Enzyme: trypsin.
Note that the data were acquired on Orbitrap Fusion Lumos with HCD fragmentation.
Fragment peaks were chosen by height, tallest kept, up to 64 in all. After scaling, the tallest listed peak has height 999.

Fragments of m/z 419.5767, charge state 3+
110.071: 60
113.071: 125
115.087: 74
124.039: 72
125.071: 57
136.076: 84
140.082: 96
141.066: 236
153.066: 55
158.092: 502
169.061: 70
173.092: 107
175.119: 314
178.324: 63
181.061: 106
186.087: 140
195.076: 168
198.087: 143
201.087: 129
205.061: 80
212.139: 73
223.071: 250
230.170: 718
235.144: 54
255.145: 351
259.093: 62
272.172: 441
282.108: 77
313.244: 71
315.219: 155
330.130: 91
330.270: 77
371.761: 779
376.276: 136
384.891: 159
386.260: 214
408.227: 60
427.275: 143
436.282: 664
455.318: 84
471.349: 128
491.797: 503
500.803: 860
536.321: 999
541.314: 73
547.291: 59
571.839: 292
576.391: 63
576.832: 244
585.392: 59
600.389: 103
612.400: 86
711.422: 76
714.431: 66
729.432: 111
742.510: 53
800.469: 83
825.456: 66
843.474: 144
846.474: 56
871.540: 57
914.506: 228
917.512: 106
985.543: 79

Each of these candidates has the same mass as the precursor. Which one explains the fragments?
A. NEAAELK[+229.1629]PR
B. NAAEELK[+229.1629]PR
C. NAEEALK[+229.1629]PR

Result: B, NAAEELK[+229.1629]PR. A count of matched b and y ions gives 9 for A, 11 for B and 9 for C.

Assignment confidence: 99%
Matched peaks:
  536.321 y7++
  500.803 y6++
  371.761 y4++
  230.170 intact tag
  436.282 y5++
  491.797 y6-H2O++
  158.092 a2+
  272.172 y2+
  255.145 y2-NH3+
  175.119 y1+
  571.839 y8++
  315.219 y3++
  427.275 y5-H2O++
  186.087 b2+
  201.087 int(AE)
  471.349 int(LK[+229.1629])
  729.432 int(EELK[+229.1629])
  173.092 int(AE-CO)
  600.389 int(ELK[+229.1629])
  330.130 int(AEE)
  612.400 y3-NH3+
  455.318 int(K[+229.1629]P)
  985.543 b7+
  169.061 b2-NH3+
  259.093 int(EE)
  742.510 y4+